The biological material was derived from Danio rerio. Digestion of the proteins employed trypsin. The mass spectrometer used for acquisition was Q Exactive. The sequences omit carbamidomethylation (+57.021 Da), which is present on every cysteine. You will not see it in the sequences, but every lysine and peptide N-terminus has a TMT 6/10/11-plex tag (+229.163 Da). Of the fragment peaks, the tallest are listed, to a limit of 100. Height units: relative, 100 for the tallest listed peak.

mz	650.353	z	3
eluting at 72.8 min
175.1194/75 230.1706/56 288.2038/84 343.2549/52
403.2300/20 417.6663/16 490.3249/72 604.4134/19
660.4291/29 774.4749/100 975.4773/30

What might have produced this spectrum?
IFIGNLSPTSTADDLR (confident)

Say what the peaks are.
{"175.1194": "y1", "230.1706": "intact tag", "288.2038": "y2", "343.2549": "b1", "403.2300": "y3", "490.3249": "b2", "660.4291": "b4", "774.4749": "b5", "975.4773": "y9"}

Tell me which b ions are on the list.
b1, b2, b4 and b5.

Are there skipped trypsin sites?
It has none.

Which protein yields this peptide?
RNA binding motif protein 4.2 (rbm4.2, Q803F7), residues 4 to 19.